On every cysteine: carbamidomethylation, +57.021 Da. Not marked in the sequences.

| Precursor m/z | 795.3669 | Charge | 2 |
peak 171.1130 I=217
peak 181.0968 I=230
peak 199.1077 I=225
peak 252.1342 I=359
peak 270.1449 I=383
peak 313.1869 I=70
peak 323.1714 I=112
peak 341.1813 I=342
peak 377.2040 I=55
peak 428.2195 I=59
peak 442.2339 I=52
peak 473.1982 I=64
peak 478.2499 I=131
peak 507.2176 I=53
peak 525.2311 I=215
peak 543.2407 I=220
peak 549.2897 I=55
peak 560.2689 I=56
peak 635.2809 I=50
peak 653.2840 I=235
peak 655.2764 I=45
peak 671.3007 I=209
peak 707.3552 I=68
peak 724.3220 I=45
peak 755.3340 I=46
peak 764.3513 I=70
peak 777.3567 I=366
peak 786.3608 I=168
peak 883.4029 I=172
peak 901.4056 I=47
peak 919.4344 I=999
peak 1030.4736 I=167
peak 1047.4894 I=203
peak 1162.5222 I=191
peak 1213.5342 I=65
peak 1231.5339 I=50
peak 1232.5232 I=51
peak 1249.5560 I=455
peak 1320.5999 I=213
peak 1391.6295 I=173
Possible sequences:
1. PTAASDQPDSAATTEK (prob. 0.99)
Calculated mass: 1588.7217 Da; Precursor mass error: -1.5 ppm; Share of listed intensity explained: 85%; Backbone bonds with an ion: 10 of 15; Measured neutral mass: 1588.719 Da
Fragment matches: 377.2040 y3 +TEK; 478.2499 y4 +T; 549.2897 y5 +A; 707.3552 y7 +SA; 919.4344 y9 +PD; 1047.4894 y10 +Q; 1162.5222 y11 +D; 1249.5560 y12 +S; 1320.5999 y13 +A; 1391.6295 y14 +A; 199.1077 b2 +PT; 270.1449 b3 +A; 341.1813 b4 +A; 428.2195 b5 +S; 543.2407 b6 +D; 671.3007 b7 +Q; 1213.5342 b13; 1030.4736 y10-NH3; 1231.5339 y12-H2O; 1232.5232 y12-NH3; 181.0968 b2-H2O; 252.1342 b3-H2O; 323.1714 b4-H2O; 525.2311 b6-H2O; 653.2840 b7-H2O; 171.1130 a2; 313.1869 a4; 786.3608 precursor-H2O^2

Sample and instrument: Organism of origin: Homo sapiens. Fragmentation | HCD.